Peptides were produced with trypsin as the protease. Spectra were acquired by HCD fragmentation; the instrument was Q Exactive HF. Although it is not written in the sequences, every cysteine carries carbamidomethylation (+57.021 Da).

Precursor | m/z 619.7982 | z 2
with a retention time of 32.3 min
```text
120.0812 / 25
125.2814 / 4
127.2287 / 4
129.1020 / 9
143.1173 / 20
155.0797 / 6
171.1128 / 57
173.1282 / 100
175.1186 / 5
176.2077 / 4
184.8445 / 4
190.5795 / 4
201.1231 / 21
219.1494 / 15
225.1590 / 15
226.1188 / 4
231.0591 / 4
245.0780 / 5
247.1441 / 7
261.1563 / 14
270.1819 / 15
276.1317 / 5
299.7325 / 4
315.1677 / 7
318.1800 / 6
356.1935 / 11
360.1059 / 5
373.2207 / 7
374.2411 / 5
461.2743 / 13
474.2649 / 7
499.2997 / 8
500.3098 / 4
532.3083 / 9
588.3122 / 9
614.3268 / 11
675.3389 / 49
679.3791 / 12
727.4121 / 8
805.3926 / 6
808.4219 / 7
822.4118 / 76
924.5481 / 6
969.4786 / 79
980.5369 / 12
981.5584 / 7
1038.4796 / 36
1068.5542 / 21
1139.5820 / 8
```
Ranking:
#1 SLDDEFASLNK, very strong
PTMs: none | Formula: C53H83N13O21 | Share of listed intensity explained: 34% | Cleavages seen: 7 of 10 | Precursor neutral mass: 1237.582 Da
Annotated peaks: 261.1563 y2; 374.2411 y3; 461.2743 y4; 532.3083 y5; 679.3791 y6; 808.4219 y7; 1038.4796 y9; 201.1231 b2; 129.1020 y1-H2O; 173.1282 a2; 315.1677 int SLN; 360.1059 int DDE; 120.0812 imm. F